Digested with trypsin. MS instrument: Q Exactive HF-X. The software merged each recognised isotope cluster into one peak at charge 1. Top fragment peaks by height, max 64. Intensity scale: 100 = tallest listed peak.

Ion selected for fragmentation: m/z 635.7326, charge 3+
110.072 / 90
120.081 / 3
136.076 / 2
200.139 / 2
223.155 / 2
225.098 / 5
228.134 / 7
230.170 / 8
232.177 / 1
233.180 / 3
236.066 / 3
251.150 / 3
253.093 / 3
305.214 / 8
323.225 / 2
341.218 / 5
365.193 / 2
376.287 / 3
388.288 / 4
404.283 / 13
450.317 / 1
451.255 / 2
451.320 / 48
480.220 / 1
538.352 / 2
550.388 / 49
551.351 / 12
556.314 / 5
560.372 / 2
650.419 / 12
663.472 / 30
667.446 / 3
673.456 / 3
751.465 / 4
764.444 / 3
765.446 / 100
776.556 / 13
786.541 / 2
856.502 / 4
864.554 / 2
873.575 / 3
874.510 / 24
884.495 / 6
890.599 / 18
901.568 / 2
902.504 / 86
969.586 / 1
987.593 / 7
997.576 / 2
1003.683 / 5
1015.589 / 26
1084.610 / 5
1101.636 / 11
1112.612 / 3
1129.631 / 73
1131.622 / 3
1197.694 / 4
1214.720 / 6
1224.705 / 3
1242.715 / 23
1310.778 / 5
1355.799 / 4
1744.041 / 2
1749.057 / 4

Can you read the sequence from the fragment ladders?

Precursor m/z 635.7326, charge 3+, neutral mass 1904.176 Da.

y ladder, read from the C-terminal end, beginning with water plus a proton (19.018):
y1 451.320: +432.302 = K(+304.21)
y2 550.388: +99.068 = V
y3 663.472: +113.084 = L/I
y4 776.556: +113.084 = L/I
y5 890.599: +114.043 = N
y6 1003.683: +113.084 = L/I
Taking the last y ion from MH+ leaves 901.50 = a stretch that the mass alone does not identify

Reading from the N-terminal end, the b series starts at a proton (1.007):
b1 404.283: +403.276 = V with the terminal +304.21
b2 551.351: +147.068 = F
b3 650.419: +99.068 = V
b4 765.446: +115.027 = D
b5 902.504: +137.058 = H
b6 1015.589: +113.085 = L/I
b7 1129.631: +114.042 = N
b8 1242.715: +113.084 = L/I
b9 1355.799: +113.084 = L/I
From the last b ion up to MH+ less water: 531.37 = a gap consistent with K(+304.21) + V

The spectrum is assigned to [+304.2071]-VFVDHLNLLVK[+304.2071], calculated mass 1904.174 Da. Caveat: nothing in these steps tells L from I.

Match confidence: 0.99
Peak identities: imm(H) (110.072), imm(F) (120.081), LN-CO internal (200.139), HL-CO internal (223.155), DH-CO internal (225.098), LN internal (228.134), HL internal (251.150), DH internal (253.093), cleaved tag (305.214), LNL internal (341.218), HLN internal (365.193), a1 (376.287), b1 (404.283), y1 (451.320), DHLN internal (480.220), y2 (550.388), b2 (551.351), b7-H2O 2+ (556.314), b3 (650.419), y3 (663.472), b4 (765.446), y4 (776.556), y5-NH3 (873.575), a5 (874.510), b5-H2O (884.495), y5 (890.599), b5 (902.504), a6 (987.593), b6-H2O (997.576), y6 (1003.683), b6 (1015.589), a7 (1101.636), b7-NH3 (1112.612), b7 (1129.631), a8 (1214.720), b8-H2O (1224.705), b8 (1242.715), b9 (1355.799)